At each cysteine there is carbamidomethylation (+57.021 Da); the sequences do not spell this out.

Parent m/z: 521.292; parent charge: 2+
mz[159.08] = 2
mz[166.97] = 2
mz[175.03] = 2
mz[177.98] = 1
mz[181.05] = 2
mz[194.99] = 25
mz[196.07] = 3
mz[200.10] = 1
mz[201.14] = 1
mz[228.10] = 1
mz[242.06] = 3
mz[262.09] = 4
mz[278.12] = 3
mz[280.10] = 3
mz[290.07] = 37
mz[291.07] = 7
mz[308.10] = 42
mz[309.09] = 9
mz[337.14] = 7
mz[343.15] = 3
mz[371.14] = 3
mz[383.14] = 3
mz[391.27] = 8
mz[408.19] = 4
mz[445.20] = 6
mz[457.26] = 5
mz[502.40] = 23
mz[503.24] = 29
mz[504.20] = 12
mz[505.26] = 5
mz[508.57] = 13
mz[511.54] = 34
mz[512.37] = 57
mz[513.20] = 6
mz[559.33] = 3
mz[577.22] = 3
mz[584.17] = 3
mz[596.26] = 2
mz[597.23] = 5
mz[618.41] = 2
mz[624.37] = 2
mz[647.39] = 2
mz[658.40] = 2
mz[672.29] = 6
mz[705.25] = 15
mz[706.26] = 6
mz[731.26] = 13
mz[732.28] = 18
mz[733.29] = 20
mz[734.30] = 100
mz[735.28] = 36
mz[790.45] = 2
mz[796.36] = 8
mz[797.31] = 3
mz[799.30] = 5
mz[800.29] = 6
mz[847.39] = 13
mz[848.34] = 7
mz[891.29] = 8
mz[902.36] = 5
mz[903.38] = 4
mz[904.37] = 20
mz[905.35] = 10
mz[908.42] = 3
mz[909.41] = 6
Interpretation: HGIPTAQWK(+4) - 99%
Modified residues: a SILAC label on K9
Matched intensity: 56%
Identified fragments: W immonium at 159.08 | a2 at 166.97 | b2 at 194.99 | a3 at 280.10 | b3-18 at 290.07 | b3 at 308.10 | y2 at 337.14 | p-18^2 at 512.37 | b6 at 577.22 | b7 at 705.25 | b7 iso1 at 706.26 | y6 at 734.30 | y6 iso1 at 735.28 | y7 at 847.39 | y7 iso1 at 848.34 | b8 at 891.29 | y8 at 904.37 | y8 iso1 at 905.35

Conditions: The sample comes from Homo sapiens. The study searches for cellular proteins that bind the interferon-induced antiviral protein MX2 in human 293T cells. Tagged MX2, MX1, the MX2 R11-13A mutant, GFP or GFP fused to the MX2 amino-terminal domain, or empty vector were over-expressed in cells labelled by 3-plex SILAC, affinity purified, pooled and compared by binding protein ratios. The sample: strain: 293T; material: cell lysate; extract: streptavidin affinity purification. Peptides were produced with trypsin as the protease. The instrument in this experiment was LTQ Orbitrap Velos. MS2 resolution: low (0.5 m/z tolerance).